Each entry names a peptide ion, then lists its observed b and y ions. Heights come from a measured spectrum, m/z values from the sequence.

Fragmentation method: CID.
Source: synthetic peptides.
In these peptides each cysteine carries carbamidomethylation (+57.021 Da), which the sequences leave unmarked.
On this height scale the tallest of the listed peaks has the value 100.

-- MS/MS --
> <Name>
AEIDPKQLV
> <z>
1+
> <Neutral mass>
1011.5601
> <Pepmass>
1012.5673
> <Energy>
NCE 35
ProductMz;relative abundance;assignment
359.229;2;y3
487.324;2;y4
526.251;1;b5
584.377;100;y5
654.346;6;b6
699.404;5;y6
782.404;31;b7
812.488;6;y7
895.488;66;b8

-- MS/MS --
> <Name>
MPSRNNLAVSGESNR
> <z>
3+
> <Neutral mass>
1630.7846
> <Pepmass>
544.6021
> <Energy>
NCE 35
ProductMz;relative abundance;assignment
229.101;1;b2
289.162;2;y2
316.133;2;b3
325.149;7;y6^2+
350.663;2;b6^2+
374.683;18;y7^2+
376.194;10;y3
407.205;15;b7^2+
410.201;4;y8^2+
442.724;35;b8^2+
466.743;1;y9^2+
472.234;3;b4
492.258;45;b9^2+
505.237;15;y4
523.765;3;y10^2+
535.774;27;b10^2+
562.258;52;y5
564.285;8;b11^2+
586.277;3;b5
628.806;11;b12^2+
649.290;100;y6
658.837;2;y12^2+
672.322;4;b13^2+
700.320;3;b6
702.353;7;y13^2+
729.344;1;b14^2+
748.358;47;y7
750.879;24;y14^2+
813.404;4;b7
819.396;20;y8
884.441;18;b8
983.509;4;b9

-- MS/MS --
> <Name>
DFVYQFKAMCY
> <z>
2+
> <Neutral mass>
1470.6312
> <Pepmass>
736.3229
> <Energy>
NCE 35
ProductMz;relative abundance;assignment
263.103;13;b2
342.112;38;y2
362.171;22;b3
410.180;1;y6^2+
473.152;14;y3
474.209;3;y7^2+
525.234;12;b4
544.189;12;y4
555.741;15;y8^2+
565.771;3;b9^2+
605.275;13;y9^2+
645.786;100;b10^2+
653.293;14;b5
672.284;31;y5
678.809;2;y10^2+
800.361;26;b6
819.353;45;y6
928.456;12;b7
947.411;26;y7
999.493;28;b8
1110.475;45;y8
1130.534;72;b9
1209.543;7;y9
1290.565;11;b10

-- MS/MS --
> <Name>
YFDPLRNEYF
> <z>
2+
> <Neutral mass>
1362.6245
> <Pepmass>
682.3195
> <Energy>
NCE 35
ProductMz;relative abundance;assignment
311.139;2;b2
329.150;22;y2
396.706;1;b6^2+
426.166;2;b3
453.727;3;b7^2+
458.192;4;y3
469.740;2;y7^2+
518.248;65;b8^2+
523.219;2;b4
527.254;6;y8^2+
572.235;10;y4
599.780;100;b9^2+
600.788;84;y9^2+
636.303;4;b5
792.404;10;b6
841.420;1;y6
906.447;10;b7
938.473;4;y7
1035.489;37;b8
1053.500;6;y8
1198.553;10;b9
1200.568;7;y9

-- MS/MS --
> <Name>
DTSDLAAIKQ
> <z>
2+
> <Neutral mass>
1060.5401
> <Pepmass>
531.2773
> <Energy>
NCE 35
ProductMz;relative abundance;assignment
217.082;4;b2
275.171;60;y2
304.114;2;b3
322.211;1;y6^2+
388.255;12;y3
419.141;3;b4
423.240;3;y8^2+
458.243;4;b9^2+
459.293;17;y4
473.764;4;y9^2+
603.262;13;b6
643.414;4;y6
674.299;18;b7
758.441;4;y7
787.383;100;b8
845.473;12;y8
915.478;38;b9

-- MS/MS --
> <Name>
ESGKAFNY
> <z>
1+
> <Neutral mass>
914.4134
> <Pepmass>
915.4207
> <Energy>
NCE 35
ProductMz;relative abundance;assignment
296.124;3;y2
402.198;19;b4
473.235;36;b5
514.230;3;y4
620.304;83;b6
642.325;17;y5
699.346;100;y6
734.347;73;b7
786.378;30;y7

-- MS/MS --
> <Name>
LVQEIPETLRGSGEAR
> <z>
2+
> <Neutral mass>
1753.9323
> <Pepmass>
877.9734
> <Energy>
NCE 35
ProductMz;relative abundance;assignment
246.156;5;y2
341.218;10;b3
375.199;1;y3
432.220;2;y4
470.261;22;b4
473.757;11;y9^2+
519.252;3;y5
538.278;5;y10^2+
576.274;27;y6
583.345;9;b5
586.805;25;y11^2+
643.347;100;y12^2+
662.367;2;b12^2+
690.878;1;b13^2+
707.868;7;y13^2+
732.375;5;y7
755.399;3;b14^2+
771.897;33;y14^2+
790.918;2;b15^2+
809.440;2;b7
821.431;11;y15^2+
845.459;20;y8
910.488;1;b8
946.506;17;y9
1172.602;26;y11
1179.673;15;b10
1236.695;3;b11
1285.686;2;y12
1323.727;2;b12
1380.748;7;b13
1414.729;1;y13
1509.791;83;b14
1580.828;14;b15

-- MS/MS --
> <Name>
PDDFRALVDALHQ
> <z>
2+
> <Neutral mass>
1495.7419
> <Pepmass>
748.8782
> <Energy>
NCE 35
ProductMz;relative abundance;assignment
284.135;15;y2
328.114;3;b3
341.680;35;y6^2+
397.219;4;y3
398.222;1;y7^2+
433.740;2;y8^2+
457.740;2;b8^2+
468.257;21;y4
515.254;3;b9^2+
550.772;4;b10^2+
583.283;15;y5
585.325;42;y10^2+
607.314;5;b11^2+
631.283;6;b5
642.838;46;y11^2+
675.844;100;b12^2+
682.352;12;y6
700.352;10;y12^2+
702.321;22;b6
795.436;2;y7
815.405;11;b7
866.473;4;y8
914.473;13;b8
1022.574;2;y9
1029.500;46;b9
1100.537;8;b10
1169.643;3;y10
1213.621;58;b11
1350.680;10;b12